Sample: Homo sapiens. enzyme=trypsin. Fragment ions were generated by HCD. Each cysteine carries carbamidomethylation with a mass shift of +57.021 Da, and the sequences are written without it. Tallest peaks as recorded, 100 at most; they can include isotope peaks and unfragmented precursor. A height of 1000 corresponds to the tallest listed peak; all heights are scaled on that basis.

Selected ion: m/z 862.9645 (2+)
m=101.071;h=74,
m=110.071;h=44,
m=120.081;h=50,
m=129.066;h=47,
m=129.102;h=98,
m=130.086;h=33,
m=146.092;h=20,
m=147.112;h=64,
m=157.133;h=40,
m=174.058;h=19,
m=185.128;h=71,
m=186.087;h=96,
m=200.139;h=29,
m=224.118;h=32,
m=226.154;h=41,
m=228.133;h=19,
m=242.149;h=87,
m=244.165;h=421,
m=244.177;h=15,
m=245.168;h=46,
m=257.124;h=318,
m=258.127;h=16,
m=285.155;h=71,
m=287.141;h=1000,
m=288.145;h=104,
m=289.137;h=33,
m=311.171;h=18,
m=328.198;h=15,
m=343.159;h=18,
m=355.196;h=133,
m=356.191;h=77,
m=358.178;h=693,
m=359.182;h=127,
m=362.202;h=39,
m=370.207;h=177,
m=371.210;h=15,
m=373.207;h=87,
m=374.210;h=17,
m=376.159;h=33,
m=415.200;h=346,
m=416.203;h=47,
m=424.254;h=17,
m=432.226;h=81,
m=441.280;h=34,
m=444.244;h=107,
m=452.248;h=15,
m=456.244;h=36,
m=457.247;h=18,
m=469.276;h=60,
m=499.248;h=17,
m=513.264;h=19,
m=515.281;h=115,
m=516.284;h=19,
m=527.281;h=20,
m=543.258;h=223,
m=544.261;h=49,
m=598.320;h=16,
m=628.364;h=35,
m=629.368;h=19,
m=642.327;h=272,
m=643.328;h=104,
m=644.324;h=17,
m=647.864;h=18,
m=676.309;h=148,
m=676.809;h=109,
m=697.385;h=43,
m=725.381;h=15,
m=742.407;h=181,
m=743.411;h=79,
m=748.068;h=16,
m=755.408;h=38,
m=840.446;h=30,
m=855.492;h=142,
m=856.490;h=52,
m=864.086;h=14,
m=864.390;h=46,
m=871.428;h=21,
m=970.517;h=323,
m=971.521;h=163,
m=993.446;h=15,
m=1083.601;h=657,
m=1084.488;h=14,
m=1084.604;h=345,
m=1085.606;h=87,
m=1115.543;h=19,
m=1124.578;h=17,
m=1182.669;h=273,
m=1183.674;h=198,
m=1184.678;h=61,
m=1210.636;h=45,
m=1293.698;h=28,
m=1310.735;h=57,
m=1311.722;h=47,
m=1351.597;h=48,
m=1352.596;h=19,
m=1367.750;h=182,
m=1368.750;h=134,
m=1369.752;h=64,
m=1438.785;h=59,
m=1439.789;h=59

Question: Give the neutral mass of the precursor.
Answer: The expression (m/z − 1.00728) × 2 evaluates to 1723.914 Da.

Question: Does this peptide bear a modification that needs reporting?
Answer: Yes, it is modified: acetylation on the N-terminus.

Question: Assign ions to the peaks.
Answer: 101.071 -> imm. Q; 129.066 -> internal AG; 129.102 -> y1-H2O; 130.086 -> y1-NH3; 147.112 -> y1; 157.133 -> internal IA-CO; 174.058 -> b1; 185.128 -> internal IA; 186.087 -> internal GQ; 200.139 -> internal QV-CO; 226.154 -> y2-H2O; 228.133 -> internal QV; 242.149 -> internal IAG; 244.165 -> y2; 245.168 -> y2 13C; 257.124 -> internal AGQ; 258.127 -> internal AGQ 13C; 285.155 -> internal GQV; 287.141 -> b2; 288.145 -> b2 13C; 343.159 -> internal DIN; 355.196 -> y3-H2O; 356.191 -> internal AGQV; 358.178 -> b3; 359.182 -> b3 13C; 370.207 -> internal IAGQ; 371.210 -> internal IAGQ 13C; 373.207 -> y3; 374.210 -> y3 13C; 415.200 -> b4; 416.203 -> b4 13C; 444.244 -> y4; 456.244 -> internal QVLD; 457.247 -> internal QVLD 13C; 515.281 -> y5; 516.284 -> y5 13C; 543.258 -> b5; 544.261 -> b5 13C; 628.364 -> y6; 629.368 -> y6 13C; 642.327 -> b6; 643.328 -> b6 13C; 725.381 -> y7-NH3; 742.407 -> y7; 743.411 -> y7 13C; 755.408 -> b7; 855.492 -> y8; 856.490 -> y8 13C; 970.517 -> y9; 971.521 -> y9 13C; 1083.601 -> y10; 1084.604 -> y10 13C; 1085.606 -> y10 13C2; 1182.669 -> y11; 1183.674 -> y11 13C; 1184.678 -> y11 13C2; 1210.636 -> b11; 1293.698 -> y12-NH3; 1310.735 -> y12; 1367.750 -> y13; 1368.750 -> y13 13C; 1369.752 -> y13 13C2; 1438.785 -> y14; 1439.789 -> y14 13C

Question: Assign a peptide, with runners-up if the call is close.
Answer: [Acetyl]-MIAGQVLDINLAAEPK
Confidence: 0.99